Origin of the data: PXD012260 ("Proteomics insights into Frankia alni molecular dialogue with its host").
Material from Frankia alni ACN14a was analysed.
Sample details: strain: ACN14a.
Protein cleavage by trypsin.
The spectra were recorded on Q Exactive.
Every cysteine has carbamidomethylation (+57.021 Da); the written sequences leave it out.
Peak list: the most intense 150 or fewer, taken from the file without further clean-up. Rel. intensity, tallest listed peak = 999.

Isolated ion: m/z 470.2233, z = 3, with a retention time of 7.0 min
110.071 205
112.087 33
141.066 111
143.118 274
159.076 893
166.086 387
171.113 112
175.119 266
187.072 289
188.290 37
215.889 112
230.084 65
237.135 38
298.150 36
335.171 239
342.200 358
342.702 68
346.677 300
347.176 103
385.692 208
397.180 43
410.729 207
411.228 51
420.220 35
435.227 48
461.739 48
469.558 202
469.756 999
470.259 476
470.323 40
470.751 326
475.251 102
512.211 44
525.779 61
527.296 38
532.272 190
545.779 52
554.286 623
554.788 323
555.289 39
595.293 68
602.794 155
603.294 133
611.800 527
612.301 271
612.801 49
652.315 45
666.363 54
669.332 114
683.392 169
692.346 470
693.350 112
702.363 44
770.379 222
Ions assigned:
ion	m/z
y1 +R	175.12
y6	683.39
y6^2+	342.20
y7^2+ +H	410.73
y8^2+ +E	475.25
y9^2+ +T	525.78
y10^2+ +G	554.29
y11^2+ +D	611.80
b2 +DA	187.07
y6-NH3	666.36
y10-NH3^2+	545.78
y11-H2O^2+	602.79
a2	159.08
immonium H	110.07
immonium R-NH3	112.09
y6^2+ isotope	342.70
y7^2+ isotope	411.23
y10^2+ isotope	554.79
y10^2+ 2nd isotope	555.29
y11-H2O^2+ isotope	603.29
y11^2+ isotope	612.30
y11^2+ 2nd isotope	612.80
Best candidate: DADGTEHPPTGRR
Certainty: 0.99
Formula: C56H89N21O22 | Calculated mass: 1407.6491 Da | Mass error: -0.7 ppm | Share of listed intensity explained: 47% | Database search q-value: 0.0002 | Precursor neutral mass: 1407.648 Da | Residues the ladder does not order: D1-A2, P8-R12